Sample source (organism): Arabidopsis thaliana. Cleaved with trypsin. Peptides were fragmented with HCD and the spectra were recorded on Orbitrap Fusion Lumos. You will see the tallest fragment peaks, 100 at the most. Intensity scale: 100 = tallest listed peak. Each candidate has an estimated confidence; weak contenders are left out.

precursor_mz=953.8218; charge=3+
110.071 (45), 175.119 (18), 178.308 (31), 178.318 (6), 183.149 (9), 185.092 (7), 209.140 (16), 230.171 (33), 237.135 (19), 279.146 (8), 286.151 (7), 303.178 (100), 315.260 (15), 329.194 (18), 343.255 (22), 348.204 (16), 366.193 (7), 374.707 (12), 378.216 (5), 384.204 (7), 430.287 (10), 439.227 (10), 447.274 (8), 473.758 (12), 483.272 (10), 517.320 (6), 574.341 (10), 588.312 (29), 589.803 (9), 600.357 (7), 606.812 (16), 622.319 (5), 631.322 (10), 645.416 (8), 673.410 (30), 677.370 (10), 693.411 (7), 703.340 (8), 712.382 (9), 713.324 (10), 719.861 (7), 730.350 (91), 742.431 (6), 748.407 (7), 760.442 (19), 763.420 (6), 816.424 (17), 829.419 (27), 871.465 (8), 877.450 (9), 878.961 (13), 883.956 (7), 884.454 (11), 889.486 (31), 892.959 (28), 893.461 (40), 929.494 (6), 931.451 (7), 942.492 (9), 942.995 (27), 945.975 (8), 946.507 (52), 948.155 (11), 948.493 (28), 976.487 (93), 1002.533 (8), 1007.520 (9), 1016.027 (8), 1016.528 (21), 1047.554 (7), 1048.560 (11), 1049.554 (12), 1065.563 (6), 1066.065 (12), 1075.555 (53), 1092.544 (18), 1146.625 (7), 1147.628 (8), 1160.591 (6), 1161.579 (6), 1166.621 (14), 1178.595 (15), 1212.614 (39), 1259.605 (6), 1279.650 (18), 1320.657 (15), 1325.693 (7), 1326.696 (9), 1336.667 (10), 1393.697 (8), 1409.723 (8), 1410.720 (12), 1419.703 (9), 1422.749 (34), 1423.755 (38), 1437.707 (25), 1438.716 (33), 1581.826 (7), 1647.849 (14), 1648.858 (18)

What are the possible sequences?
[+229.1629]-ISSGVSEGMTTGTPIHVFVPNTDQR (prob. 99%)

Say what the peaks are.
y2 303.178, y8 976.487, y6 730.350, y9 1075.555, b8 946.507, immonium H 110.071, b16(2+) isotope 893.461, y10 1212.614, y12 isotope 1423.755, y12 1422.749, b13 isotope 1438.716, tag ion 230.171, b7 889.486, b5 673.410, b16(2+) 892.959, prec-NH3(3+) isotope 948.493, y7 829.419, b13 1437.707, b1 343.255, b6 760.442, int(HV) 237.135, y1 175.119, b15 isotope 1648.858, b11 1279.650, y10(2+) 606.812, int(PIH) 348.204, int(HV-CO) 209.140, b10 1178.595, a1 315.260, b15 1647.849, b19(2+) isotope 1066.065, a13 isotope 1410.720, prec-NH3(3+) 948.155, b16-H2O(2+) isotope 884.454, b12 1336.667, b2 430.287, y6-NH3 713.324, int(HVFV) 483.272, b4 574.341, b17(2+) 942.492, y11 isotope 1326.696, b13-H2O 1419.703, int(PIHV) 447.274, b18(2+) 1016.027, a5 645.416, a13 1409.723, b16-H2O(2+) 883.956, y11 1325.693, int(HVF) 384.204, int(PIHVFV) 693.411, y2-NH3 286.151, b6-H2O 742.431, b19(2+) 1065.563, b3 517.320, b10-H2O 1160.591

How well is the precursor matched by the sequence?
Since the calculated m/z is 953.8218, the error works out to 0.0 ppm.

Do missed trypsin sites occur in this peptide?
Count: 0.

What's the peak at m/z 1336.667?
The peak at m/z 1336.667 is the ion b12, which here means the first 12 residues (ISSGVSEGMTTG), charge 1+.

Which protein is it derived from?
Chorismate synthase, chloroplastic (EMB1144, P57720), residues 116 to 140 (not unique: other genes encoding it, 1).